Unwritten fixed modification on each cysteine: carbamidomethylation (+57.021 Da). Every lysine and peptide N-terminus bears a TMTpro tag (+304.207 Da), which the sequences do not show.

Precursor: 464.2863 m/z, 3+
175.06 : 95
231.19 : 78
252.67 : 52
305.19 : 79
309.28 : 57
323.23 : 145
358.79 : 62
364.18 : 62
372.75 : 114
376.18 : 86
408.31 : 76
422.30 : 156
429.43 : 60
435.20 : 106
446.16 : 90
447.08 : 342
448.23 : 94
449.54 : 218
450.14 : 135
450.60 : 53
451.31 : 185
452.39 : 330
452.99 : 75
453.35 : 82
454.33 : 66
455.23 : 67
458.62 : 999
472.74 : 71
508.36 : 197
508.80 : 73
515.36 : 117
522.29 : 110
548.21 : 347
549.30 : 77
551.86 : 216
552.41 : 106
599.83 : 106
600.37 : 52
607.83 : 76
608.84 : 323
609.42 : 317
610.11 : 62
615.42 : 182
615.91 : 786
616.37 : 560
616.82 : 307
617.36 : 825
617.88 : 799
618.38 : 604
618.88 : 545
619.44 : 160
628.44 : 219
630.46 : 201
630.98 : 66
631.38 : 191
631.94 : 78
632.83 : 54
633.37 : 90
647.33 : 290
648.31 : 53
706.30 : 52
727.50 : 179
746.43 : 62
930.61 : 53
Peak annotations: 175.06: y1 +R, 376.18: y3 +SN, 447.08: y4 +A, 548.21: y5 +T, 647.33: y6 +V, 746.43: y7 +V, 930.61: y9 +AL, 231.19: b1^2 +R, 323.23: b3^2 +AL, 372.75: b4^2 +V, 422.30: b5^2 +V, 472.74: b6^2 +T, 508.36: b7^2 +A, 551.86: b8^2 +S, 608.84: b9^2 +N, 515.36: b2-NH3, 628.44: b3-NH3, 727.50: b4-NH3, 599.83: b9-H2O^2, 617.36: a3, 458.62: p-H2O^3, 448.23: y4 iso1, 549.30: y5 iso1, 648.31: y6 iso1
Likeliest peptide: RALVVTASNR
Estimated confidence: near certain
Runners-up: none close
Mods: only the fixed ones | Elemental formula: C53[13C]7H108N18[15N]2O17 | Observed mass: 1389.837 Da | Residues the ladder does not order: A2-L3

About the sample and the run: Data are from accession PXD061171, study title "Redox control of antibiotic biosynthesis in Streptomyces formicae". Sample: Streptomyces formicae. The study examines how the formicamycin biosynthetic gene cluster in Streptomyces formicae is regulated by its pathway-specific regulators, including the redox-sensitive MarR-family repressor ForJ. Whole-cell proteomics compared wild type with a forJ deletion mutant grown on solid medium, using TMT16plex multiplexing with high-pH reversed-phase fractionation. Digested with trypsin. Note that the data were acquired on Orbitrap Eclipse with CID fragmentation. The fragment scans are low resolution (about ±0.5 m/z).